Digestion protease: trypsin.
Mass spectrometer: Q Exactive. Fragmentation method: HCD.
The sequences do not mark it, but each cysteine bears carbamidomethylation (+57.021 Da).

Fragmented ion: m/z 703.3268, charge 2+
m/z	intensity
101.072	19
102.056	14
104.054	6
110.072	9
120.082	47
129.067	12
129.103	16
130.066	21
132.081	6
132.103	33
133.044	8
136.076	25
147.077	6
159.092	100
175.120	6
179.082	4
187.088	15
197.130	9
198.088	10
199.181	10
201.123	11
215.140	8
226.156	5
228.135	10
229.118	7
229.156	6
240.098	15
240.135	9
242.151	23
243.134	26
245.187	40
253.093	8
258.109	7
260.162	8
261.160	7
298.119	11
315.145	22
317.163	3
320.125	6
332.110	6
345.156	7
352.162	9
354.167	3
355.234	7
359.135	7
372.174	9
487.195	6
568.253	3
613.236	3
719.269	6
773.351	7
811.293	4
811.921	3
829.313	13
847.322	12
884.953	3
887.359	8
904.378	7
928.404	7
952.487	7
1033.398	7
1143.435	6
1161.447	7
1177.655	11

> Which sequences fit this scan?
{"GAWGDGSSEWQLL": "99%"}

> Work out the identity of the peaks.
{"a_2": 101.072, "immonium E": 102.056, "b_2": 129.067, "y_1": 132.103, "immonium W": 159.092, "y_2": 245.187, "b_3": 315.145, "y_3-H2O": 355.234, "WGD internal": 359.135, "b_5": 487.195, "b_7-H2O": 613.236, "b_9-H2O": 829.313, "b_9": 847.322, "b_10": 1033.398, "b_11-H2O": 1143.435, "b_11": 1161.447}

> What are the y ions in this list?
y1 and y2.